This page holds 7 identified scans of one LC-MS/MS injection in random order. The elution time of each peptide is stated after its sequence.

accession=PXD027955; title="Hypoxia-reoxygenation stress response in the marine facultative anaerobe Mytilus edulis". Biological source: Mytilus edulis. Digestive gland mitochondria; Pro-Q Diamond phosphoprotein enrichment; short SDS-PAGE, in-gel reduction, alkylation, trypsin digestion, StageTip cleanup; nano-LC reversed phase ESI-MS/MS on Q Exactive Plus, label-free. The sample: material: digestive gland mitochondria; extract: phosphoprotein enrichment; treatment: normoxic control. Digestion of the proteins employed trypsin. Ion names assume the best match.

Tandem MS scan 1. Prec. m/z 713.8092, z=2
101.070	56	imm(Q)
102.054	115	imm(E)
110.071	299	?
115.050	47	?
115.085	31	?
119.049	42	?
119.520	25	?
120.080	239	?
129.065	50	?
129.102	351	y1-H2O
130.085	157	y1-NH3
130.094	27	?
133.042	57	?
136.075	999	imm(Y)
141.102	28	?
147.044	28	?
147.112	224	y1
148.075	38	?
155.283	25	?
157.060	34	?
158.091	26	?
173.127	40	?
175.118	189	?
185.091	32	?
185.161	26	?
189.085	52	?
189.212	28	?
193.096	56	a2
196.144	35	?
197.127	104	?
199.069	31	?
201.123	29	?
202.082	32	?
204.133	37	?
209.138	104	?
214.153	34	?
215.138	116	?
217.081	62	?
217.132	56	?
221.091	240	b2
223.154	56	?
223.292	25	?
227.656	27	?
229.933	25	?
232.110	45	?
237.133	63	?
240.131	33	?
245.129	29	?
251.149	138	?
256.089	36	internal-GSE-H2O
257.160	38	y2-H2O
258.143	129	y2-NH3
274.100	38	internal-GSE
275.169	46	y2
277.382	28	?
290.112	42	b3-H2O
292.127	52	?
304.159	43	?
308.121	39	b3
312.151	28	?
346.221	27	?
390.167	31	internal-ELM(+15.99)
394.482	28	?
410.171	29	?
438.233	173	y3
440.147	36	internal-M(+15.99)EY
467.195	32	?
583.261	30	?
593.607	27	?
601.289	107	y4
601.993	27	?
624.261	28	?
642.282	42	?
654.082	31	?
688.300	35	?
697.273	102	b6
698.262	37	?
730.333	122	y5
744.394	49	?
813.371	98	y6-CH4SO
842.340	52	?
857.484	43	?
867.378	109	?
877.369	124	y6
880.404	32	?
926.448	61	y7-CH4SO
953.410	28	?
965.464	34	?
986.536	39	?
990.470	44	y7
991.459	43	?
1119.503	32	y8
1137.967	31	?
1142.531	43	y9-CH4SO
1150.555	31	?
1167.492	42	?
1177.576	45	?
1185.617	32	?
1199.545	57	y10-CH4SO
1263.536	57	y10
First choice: YGSELM(+15.99)EYYQK
Probability correct: 0.90
Retention time: 67.8 min

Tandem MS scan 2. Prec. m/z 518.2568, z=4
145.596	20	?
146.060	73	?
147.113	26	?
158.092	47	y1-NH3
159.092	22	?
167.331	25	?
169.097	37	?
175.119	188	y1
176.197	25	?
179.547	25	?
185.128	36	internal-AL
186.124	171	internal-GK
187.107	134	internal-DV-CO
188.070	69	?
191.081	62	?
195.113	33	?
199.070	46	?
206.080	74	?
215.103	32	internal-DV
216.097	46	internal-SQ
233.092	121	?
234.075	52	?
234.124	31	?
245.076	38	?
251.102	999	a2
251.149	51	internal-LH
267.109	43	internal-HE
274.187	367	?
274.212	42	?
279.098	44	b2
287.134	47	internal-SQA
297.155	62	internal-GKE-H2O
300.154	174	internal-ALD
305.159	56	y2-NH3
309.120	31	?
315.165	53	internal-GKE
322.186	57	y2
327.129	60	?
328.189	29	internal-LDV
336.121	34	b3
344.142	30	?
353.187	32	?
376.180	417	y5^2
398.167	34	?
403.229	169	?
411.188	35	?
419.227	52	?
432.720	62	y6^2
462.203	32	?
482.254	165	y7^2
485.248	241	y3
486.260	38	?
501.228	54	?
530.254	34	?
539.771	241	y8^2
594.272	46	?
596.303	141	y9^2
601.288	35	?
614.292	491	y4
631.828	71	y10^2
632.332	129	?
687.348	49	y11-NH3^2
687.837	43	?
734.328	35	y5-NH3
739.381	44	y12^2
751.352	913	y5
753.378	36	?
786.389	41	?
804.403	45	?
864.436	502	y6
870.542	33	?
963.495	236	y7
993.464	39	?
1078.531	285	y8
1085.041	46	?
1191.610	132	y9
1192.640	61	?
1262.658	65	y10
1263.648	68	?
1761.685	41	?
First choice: DYGKESQALDVLHEYFR
Probability correct: 0.90
Retention time: 114.1 min

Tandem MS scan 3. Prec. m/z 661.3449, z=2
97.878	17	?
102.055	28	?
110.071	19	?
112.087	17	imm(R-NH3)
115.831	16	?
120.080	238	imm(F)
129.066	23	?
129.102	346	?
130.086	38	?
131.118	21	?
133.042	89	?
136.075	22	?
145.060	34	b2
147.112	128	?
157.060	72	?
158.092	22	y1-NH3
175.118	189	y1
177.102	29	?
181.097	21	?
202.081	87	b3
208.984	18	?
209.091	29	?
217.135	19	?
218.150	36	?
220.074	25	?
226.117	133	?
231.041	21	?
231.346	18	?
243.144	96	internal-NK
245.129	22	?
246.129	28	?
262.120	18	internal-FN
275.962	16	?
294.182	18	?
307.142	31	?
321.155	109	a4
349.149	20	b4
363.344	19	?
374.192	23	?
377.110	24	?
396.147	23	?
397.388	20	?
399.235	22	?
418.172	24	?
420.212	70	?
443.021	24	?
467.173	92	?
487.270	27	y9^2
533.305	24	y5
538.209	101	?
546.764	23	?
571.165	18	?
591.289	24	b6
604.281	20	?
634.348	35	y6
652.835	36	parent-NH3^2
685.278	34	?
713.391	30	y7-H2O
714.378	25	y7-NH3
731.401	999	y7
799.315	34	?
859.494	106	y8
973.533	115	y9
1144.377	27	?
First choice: SGGFNKPTISSAR
Probability correct: 0.99
Retention time: 29.3 min

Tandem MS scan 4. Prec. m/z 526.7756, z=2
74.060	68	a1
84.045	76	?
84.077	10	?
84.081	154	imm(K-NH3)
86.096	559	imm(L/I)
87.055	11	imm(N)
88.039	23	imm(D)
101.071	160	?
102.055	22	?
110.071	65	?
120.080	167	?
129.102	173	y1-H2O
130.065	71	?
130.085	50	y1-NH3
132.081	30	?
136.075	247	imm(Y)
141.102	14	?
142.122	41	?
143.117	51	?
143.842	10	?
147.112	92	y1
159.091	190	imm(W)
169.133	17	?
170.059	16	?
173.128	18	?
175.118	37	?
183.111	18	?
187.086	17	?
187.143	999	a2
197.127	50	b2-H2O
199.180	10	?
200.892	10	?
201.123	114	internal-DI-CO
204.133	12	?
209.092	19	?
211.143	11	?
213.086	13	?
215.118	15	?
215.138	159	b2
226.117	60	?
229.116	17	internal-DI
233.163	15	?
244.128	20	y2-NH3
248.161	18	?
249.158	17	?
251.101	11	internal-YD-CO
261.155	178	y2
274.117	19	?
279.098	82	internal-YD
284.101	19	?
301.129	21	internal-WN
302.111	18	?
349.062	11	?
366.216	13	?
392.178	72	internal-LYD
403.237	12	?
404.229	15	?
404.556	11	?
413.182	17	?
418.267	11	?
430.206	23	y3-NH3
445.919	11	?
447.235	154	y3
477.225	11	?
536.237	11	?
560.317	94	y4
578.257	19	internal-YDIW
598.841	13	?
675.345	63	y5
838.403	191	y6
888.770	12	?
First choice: TLYDIWNK
Probability correct: 0.99
Retention time: 95.9 min

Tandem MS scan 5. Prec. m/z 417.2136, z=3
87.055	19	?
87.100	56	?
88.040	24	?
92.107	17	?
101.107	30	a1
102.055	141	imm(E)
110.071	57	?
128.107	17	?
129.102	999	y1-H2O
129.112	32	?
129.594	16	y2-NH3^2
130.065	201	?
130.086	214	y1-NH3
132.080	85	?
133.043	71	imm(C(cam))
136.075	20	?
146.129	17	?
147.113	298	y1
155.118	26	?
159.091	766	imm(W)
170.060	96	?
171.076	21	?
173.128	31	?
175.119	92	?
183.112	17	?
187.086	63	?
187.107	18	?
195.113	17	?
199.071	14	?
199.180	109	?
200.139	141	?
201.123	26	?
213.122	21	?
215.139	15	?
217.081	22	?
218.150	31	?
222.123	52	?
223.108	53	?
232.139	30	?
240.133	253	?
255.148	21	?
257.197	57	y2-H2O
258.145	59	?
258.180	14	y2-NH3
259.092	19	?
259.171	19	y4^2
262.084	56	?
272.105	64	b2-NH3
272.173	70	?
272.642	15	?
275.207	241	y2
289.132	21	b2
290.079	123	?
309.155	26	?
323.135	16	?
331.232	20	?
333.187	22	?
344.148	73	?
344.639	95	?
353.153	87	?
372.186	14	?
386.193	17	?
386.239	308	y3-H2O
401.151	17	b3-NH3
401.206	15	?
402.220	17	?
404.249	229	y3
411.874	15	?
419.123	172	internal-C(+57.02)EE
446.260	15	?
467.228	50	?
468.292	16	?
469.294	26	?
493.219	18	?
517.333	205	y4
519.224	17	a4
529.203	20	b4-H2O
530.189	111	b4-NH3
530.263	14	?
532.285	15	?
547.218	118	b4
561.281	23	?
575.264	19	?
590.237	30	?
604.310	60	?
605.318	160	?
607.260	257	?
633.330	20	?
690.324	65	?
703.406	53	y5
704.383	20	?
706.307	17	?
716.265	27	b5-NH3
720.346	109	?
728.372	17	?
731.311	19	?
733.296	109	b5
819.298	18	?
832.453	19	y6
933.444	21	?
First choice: KC(+57.02)EEWIEKK
Probability correct: 0.99
Retention time: 20.4 min

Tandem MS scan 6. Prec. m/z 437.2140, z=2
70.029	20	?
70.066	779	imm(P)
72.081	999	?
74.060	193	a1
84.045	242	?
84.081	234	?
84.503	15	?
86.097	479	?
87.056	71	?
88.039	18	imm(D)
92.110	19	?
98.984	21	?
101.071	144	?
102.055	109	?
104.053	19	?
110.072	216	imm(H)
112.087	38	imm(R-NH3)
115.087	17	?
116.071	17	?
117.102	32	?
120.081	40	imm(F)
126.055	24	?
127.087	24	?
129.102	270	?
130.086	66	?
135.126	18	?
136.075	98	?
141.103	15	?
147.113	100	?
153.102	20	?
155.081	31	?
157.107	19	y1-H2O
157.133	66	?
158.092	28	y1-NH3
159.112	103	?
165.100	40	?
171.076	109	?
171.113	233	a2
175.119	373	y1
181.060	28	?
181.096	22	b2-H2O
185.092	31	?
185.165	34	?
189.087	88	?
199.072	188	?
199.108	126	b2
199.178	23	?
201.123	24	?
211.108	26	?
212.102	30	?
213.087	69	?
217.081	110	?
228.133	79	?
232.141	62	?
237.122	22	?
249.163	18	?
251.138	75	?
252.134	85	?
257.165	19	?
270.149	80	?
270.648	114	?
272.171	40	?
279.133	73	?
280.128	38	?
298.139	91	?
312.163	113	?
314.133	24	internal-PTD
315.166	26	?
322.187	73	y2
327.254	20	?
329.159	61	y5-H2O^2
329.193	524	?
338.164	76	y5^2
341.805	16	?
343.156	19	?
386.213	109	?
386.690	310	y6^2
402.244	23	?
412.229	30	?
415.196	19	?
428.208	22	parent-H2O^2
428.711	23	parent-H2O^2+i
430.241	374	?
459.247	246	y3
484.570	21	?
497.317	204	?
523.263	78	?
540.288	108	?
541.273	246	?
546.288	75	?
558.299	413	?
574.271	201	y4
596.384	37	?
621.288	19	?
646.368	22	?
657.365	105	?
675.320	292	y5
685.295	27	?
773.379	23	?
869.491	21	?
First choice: TPTDHFR
Probability correct: 0.99
Retention time: 17.9 min

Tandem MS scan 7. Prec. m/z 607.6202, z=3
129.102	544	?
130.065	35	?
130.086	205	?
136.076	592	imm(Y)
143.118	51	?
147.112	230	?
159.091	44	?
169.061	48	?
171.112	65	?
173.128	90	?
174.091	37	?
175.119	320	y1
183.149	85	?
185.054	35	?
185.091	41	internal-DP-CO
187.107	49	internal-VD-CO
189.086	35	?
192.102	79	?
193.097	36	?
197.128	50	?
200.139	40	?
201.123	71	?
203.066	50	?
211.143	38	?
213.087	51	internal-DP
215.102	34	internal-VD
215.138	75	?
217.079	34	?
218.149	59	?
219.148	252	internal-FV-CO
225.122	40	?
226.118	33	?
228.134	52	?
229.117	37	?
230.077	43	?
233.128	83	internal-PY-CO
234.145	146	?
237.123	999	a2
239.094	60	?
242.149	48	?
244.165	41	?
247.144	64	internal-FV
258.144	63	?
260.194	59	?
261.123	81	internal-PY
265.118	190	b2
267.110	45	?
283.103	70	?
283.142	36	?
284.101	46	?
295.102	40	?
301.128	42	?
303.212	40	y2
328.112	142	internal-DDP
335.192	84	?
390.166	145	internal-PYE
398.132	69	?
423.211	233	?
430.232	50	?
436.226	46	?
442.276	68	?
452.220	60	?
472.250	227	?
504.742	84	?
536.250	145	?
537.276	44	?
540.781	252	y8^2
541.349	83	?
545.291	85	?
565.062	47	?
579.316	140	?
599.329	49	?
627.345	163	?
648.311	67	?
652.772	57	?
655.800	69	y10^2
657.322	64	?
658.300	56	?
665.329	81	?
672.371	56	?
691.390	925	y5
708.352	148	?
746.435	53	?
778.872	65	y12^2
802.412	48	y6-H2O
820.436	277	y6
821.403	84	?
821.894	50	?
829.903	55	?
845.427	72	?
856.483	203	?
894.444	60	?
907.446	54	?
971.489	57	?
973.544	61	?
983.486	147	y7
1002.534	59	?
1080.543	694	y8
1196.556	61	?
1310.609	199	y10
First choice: TYFVDDPYEPYQKR
Probability correct: 0.99
Retention time: 76.8 min